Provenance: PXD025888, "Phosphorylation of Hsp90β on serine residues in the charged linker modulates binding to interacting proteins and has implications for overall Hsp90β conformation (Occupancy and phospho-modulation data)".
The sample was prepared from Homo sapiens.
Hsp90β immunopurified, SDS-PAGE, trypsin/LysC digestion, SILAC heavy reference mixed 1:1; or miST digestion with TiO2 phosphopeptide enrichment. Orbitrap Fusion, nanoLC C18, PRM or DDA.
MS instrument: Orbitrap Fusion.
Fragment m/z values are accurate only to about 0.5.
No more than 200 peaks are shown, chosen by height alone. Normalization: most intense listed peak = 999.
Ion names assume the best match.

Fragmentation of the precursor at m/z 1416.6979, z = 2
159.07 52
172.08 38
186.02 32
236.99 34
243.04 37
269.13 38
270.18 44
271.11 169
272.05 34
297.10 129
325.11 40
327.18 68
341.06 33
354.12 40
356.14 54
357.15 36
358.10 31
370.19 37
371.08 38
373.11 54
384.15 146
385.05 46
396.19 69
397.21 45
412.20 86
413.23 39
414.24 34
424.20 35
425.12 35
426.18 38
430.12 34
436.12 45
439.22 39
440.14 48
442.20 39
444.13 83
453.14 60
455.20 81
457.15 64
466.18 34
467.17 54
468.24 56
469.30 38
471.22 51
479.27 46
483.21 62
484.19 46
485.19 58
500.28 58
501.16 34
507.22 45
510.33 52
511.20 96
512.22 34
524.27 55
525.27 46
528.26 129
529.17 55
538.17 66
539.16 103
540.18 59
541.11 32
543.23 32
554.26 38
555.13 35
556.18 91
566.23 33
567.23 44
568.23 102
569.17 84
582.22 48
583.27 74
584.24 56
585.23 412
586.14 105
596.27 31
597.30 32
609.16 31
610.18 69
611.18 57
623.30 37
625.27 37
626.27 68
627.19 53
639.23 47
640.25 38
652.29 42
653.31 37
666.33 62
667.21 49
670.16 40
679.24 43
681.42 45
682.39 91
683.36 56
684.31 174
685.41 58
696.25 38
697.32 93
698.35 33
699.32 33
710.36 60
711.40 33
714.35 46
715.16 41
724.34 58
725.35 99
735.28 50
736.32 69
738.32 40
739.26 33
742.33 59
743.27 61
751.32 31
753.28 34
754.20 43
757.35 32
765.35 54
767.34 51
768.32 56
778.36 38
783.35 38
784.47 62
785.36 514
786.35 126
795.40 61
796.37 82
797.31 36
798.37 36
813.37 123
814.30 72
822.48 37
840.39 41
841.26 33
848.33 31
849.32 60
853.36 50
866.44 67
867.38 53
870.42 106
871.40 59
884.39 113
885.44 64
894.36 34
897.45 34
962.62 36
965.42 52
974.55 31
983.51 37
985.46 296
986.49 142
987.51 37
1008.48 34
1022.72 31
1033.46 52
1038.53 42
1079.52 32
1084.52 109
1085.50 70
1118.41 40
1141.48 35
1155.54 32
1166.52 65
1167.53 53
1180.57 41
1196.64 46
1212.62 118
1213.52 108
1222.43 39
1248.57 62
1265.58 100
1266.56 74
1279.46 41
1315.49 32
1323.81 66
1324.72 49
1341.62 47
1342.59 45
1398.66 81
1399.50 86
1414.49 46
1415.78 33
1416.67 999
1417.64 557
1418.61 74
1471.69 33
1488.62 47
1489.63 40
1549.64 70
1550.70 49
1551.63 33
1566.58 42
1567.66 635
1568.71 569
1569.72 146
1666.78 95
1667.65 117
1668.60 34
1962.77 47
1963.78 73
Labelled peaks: 159.07 = immonium W, 172.08 = b2, 243.04 = a3, 270.18 = y2, 271.11 = b3, 327.18 = y3, 370.19 = b4, 384.15 = y4, 385.05 = y4 iso1, 453.14 = y5-18, 457.15 = a5, 467.17 = b5-18, 468.24 = b5-17, 471.22 = y5, 485.19 = b5, 511.20 = y6-17, 512.22 = y6-17 iso1, 528.26 = y6, 529.17 = y6 iso1, 538.17 = b6-18, 539.16 = b6-17, 556.18 = b6, 567.23 = y7-18, 568.23 = y7-17, 585.23 = y7, 586.14 = y7 iso1, 666.33 = y8-18, 684.31 = y8, 685.41 = y8 iso1, 714.35 = a7, 724.34 = b7-18, 725.35 = b7-17, 742.33 = b7, 767.34 = y9-18, 768.32 = y9-17, 784.47 = y17^2+, 785.36 = y9, 786.35 = y9 iso1, 795.40 = b8-18, 796.37 = b8-17, 797.31 = b8-17 iso1, 813.37 = b8, 814.30 = b8 iso1, 853.36 = b9-17, 866.44 = y10-18, 870.42 = b9, 871.40 = b9 iso1, 884.39 = y10, 885.44 = y10 iso1, 985.46 = y11, 986.49 = y11 iso1, 1038.53 = b11, 1084.52 = y12, 1085.50 = y12 iso1, 1155.54 = y13, 1166.52 = b12, 1167.53 = b12 iso1, 1212.62 = y14, 1213.52 = y14 iso1, 1248.57 = b13-17, 1265.58 = b13, 1266.56 = b13 iso1, 1341.62 = y15, 1342.59 = y15 iso1, 1567.66 = y17, 1568.71 = y17 iso1, 1666.78 = y18, 1667.65 = y18 iso1
Putative IDs:
- NGVVDAWAGPAQVPEEGAVTVTVGGSGGDK(+8.01) | 0.99
Molecular formula: C115[13C]6H190N32[15N]2O44
Mass error: -0.2 ppm
Intensity explained: 48%
Bond coverage: 25 of 29
Protein: Leukosialin (SPN, P16150)
Taxon: Homo sapiens
Measured neutral mass: 2831.381 Da
Order not shown by the fragments: N1-G2, P10-A11, P14-E15, D29-K30